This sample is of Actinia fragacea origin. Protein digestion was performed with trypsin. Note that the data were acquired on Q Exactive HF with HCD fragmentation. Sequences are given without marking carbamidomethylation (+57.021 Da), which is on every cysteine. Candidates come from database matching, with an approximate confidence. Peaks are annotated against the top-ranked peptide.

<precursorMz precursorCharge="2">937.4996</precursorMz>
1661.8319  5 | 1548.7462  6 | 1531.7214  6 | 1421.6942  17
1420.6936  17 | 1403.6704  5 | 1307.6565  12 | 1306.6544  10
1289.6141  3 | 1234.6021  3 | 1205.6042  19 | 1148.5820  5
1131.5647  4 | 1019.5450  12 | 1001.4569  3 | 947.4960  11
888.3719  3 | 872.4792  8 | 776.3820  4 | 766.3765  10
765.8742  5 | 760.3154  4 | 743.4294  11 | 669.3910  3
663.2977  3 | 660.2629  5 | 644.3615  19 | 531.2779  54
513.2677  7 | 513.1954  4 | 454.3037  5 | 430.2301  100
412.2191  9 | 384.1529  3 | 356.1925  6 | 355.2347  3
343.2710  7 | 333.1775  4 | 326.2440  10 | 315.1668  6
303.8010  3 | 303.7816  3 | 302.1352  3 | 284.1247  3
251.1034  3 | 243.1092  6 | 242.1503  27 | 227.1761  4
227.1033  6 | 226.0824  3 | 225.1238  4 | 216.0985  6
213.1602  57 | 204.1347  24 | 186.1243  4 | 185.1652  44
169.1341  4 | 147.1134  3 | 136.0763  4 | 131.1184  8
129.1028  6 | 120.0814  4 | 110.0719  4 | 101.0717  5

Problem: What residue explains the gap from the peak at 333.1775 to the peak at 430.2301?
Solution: Subtraction gives 97.0526, which matches the residue mass of proline (P) (97.0528).

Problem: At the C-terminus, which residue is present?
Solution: K (lysine).

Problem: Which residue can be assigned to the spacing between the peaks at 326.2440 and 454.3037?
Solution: With a residue mass of 128.0586, glutamine (Q) matches the gap of 128.0597.

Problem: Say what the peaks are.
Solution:
| m/z | ion |
|---|---|
| 430.2301 | y4 |
| 213.1602 | b2 |
| 531.2779 | y5 |
| 185.1652 | a2 |
| 242.1503 | int LQ |
| 204.1347 | y2 |
| 644.3615 | y6 |
| 1205.6042 | y11 |
| 1421.6942 | y13 iso1 |
| 1420.6936 | y13 |
| 1019.5450 | y9 |
| 1307.6565 | y12 iso1 |
| 743.4294 | y7 |
| 1306.6544 | y12 |
| 326.2440 | b3 |
| 766.3765 | y14-NH3++ |
| 412.2191 | y4-H2O |
| 872.4792 | y8 |
| 513.2677 | y5-H2O |
| 1548.7462 | y14 |
| 129.1028 | y1-H2O |
| 356.1925 | int LQN |
| 1531.7214 | y14-NH3 |
| 243.1092 | int QN |
| 227.1033 | int PE |
| 216.0985 | int NT |
| 315.1668 | y3-H2O |
| 1148.5820 | y10 |
| 101.0717 | Q immonium |
| 765.8742 | y14-H2O++ |
| 454.3037 | b4 |
| 1403.6704 | y13-NH3 |
| 1661.8319 | y15 |
| 186.1243 | y2-H2O |
| 333.1775 | y3 |
| 1131.5647 | b10 |
| 120.0814 | F immonium |
| 227.1761 | int IL |
| 1289.6141 | y12-NH3 |
| 355.2347 | int ILQ |
| 147.1134 | y1 |
| 284.1247 | int PEG |
| 669.3910 | b6 |

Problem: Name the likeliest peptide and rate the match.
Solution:
1. VILQNTGEFQ(deam)VITPEGK, probability 99%

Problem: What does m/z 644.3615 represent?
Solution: The ion y6 gives the peak at m/z 644.3615; it corresponds to the last 6 residues (ITPEGK), charge 1+.

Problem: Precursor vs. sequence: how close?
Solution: The expected m/z is 937.4989, making the error +0.7 ppm.

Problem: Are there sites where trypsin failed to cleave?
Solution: Count: 0.

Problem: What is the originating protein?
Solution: Protein FAM151A-like (LOC116290934, A0A6P8HDZ8, Actinia tenebrosa), residues 389 to 405.